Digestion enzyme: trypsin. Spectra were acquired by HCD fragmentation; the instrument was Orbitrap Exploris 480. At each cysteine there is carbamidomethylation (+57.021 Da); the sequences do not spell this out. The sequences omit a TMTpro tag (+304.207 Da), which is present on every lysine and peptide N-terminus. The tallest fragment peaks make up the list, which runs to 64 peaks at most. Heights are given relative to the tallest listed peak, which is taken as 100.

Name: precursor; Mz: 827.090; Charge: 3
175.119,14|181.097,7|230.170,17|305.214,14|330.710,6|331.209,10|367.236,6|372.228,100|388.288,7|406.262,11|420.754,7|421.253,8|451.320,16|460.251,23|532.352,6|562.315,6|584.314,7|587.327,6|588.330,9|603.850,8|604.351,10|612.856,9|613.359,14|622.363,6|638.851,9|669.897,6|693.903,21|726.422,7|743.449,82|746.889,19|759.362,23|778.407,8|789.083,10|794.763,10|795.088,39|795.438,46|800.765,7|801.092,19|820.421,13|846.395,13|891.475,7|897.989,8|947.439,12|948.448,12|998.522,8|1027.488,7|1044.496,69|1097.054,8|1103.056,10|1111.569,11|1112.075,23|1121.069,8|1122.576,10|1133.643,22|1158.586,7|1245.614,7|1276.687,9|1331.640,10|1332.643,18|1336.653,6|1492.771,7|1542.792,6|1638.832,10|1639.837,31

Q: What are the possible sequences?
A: RAQT[Phospho]PPISSLPTSPSDEVGR, probability 0.99

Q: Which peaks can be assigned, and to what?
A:
- y1, 175.119
- y3, 331.209
- y4, 460.251
- y7, 759.362
- y8, 846.395
- y9, 947.439
- y10, 1044.496
- y13, 1331.640
- y16, 1638.832
- b2, 532.352
- b3 2+, 330.710
- b4-H3PO4, 743.449
- b4-H3PO4 2+, 372.228
- b5-H3PO4 2+, 420.754
- b9-H3PO4 2+, 612.856
- cleaved tag, 305.214
- y9 isotope, 948.448

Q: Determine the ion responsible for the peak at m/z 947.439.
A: m/z: 947.439 | Ion: y9 | Description: the last 9 residues (TSPSDEVGR), charge 1+

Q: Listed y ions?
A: y1, y3, y4, y7, y8, y9, y10, y13 and y16.